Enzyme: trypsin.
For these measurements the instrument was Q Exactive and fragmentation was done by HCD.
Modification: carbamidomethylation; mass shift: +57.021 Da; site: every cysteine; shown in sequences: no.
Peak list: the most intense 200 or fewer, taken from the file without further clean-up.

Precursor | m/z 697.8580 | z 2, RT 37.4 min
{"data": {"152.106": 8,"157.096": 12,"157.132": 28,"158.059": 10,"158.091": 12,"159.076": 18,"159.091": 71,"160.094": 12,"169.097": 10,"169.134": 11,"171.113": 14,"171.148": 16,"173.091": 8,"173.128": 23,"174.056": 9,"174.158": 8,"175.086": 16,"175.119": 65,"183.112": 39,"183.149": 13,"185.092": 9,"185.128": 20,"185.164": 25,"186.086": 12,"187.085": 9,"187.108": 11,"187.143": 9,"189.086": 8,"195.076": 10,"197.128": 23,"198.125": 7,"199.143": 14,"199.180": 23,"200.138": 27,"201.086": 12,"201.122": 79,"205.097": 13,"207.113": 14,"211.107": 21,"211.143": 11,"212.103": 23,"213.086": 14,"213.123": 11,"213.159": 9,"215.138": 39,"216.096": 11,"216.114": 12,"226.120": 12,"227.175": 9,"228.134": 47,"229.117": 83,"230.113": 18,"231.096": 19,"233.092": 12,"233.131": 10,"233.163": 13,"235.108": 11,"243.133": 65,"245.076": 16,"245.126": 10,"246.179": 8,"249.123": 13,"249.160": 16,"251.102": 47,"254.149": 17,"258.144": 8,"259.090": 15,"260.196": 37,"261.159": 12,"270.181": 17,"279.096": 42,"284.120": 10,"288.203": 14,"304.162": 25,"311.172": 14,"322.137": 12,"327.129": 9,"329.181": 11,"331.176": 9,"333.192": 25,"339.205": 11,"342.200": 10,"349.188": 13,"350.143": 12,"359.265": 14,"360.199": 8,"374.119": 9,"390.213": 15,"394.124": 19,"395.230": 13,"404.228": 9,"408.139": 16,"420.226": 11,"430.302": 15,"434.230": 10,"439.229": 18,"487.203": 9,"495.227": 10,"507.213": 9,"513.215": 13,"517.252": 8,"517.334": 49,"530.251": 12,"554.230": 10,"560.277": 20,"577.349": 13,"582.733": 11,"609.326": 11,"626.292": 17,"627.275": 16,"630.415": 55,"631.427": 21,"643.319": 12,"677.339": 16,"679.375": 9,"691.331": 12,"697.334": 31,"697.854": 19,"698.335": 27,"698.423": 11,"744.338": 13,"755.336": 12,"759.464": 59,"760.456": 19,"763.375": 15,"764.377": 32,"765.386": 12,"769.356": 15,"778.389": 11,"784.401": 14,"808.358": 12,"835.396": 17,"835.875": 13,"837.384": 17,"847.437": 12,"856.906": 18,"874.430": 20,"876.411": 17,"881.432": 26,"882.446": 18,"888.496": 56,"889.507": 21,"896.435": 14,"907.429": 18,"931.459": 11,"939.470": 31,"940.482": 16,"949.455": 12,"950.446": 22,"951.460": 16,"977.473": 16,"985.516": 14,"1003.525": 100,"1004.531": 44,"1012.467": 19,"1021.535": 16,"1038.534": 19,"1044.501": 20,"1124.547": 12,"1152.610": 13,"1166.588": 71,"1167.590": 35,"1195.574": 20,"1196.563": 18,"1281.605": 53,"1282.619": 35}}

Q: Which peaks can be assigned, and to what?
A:
y2 +LK	260.196
y3 +V	359.265
y4 +A	430.302
y5 +S	517.334
y6 +I	630.415
y7 +E	759.464
y8 +E	888.496
y9 +D	1003.525
y10 +Y	1166.588
y11 +D	1281.605
b2 +LD	229.117
b4 +YD	507.213
y9-H2O	985.516
b2-H2O	211.107
a2	201.122
p^2+	697.854
int(SAV)	258.144
int(DEE)	374.119
int(DYD)	394.124
int(YDE)	408.139
int(DEEI)	487.203
y8 isotope	889.507
y9 isotope	1004.531
y10 isotope	1167.590
y11 isotope	1282.619

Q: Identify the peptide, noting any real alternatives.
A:
1. LDYDEEISAVLK, very strong

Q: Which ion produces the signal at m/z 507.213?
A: The identity of the m/z 507.213 peak is b4: the first 4 residues (LDYD), charge 1+.

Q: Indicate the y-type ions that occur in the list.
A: y2, y3, y4, y5, y6, y7, y8, y9, y10 and y11.

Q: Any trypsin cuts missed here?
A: Missed cleavages: none.

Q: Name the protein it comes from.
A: FAM10 family protein At4g22670-like (LOC104231537, A0A1U7WSE2, Nicotiana sylvestris), residues 222 to 233; number of other genes with the same peptide: 5.